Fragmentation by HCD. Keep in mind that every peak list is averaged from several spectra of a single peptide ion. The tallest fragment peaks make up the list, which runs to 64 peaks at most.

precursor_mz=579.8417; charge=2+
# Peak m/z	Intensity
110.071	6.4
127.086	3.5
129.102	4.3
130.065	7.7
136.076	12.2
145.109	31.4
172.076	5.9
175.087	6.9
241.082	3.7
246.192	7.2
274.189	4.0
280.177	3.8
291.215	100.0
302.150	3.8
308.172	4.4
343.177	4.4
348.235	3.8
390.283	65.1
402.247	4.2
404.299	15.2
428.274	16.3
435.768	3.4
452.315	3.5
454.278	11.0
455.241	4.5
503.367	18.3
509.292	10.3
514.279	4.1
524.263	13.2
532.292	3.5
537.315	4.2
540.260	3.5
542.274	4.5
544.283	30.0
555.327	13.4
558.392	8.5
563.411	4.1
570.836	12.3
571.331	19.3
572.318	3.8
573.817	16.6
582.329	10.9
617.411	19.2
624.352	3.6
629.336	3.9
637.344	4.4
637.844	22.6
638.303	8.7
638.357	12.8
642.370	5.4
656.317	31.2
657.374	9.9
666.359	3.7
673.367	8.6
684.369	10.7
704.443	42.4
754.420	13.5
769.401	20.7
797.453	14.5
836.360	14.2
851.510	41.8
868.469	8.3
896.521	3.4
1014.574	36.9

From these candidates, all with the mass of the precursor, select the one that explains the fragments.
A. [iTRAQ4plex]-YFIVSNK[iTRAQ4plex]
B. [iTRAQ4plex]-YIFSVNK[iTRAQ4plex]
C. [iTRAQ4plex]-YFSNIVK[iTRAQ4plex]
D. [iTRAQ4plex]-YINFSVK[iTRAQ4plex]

(C)
Matched fragment ions of the b and y series: 7 for A, 5 for B, 12 for C and 6 for D.

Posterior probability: 99%
Fragment assignments: y(1) at 291.215; y(2) at 390.283; y(3) at 503.367; y(4) at 617.411; y(5) at 704.443; y(6) at 851.510; b(1) at 308.172; b(2) at 455.241; b(3) at 542.274; b(4) at 656.317; b(5) at 769.401; b(6) at 868.469; y(1)-17 at 274.189; b(3)-18 at 524.263; b(4)-18 at 638.303; a(1) at 280.177; a(3) at 514.279; precursor-18^2 at 570.836; precursor-17^2 at 571.331; immonium Y at 136.076; cleaved tag at 145.109